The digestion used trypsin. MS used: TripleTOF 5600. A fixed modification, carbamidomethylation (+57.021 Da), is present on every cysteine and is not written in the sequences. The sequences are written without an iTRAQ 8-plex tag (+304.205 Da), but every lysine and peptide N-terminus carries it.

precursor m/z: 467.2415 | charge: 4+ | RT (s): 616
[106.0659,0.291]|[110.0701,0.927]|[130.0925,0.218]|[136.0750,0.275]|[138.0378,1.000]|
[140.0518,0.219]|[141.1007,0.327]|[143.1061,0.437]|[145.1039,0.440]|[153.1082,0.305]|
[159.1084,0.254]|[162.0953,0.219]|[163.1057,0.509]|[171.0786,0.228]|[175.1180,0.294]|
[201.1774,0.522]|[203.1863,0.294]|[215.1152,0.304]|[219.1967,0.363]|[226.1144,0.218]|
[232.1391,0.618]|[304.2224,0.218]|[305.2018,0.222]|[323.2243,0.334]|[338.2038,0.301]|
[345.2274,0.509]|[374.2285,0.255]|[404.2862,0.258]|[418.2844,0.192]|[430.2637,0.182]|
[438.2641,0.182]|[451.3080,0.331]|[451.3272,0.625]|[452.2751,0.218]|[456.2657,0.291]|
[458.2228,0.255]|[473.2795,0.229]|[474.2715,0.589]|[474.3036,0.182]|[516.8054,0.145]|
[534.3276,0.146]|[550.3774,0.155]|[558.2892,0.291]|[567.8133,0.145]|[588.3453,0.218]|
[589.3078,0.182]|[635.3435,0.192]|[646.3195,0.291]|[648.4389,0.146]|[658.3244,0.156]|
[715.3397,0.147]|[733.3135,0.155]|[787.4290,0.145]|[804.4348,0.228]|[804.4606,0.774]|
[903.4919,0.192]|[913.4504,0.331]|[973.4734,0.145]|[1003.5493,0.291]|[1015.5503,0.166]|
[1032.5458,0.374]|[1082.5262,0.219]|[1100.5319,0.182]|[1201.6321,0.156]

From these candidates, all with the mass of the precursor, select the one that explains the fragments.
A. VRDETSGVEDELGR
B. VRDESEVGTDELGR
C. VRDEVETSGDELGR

Which one? C, VRDEVETSGDELGR. Count the b and y ions that match: 8 for A, 8 for B and 13 for C.

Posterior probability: 0.99
What each peak is: b4 at 804.4606; y2 at 232.1391; y4 at 474.2715; y3 at 345.2274; b6 at 1032.5458; y2-NH3 at 215.1152; b3(2+) at 338.2038; y1 at 175.1180; b7-H2O(2+) at 558.2892; y4-H2O at 456.2657; y6 at 646.3195; b1 at 404.2862; b5(2+) at 452.2751; b5 at 903.4919; y5 at 589.3078; b6-NH3 at 1015.5503; y7-H2O at 715.3397; b6(2+) at 516.8054; b4-NH3 at 787.4290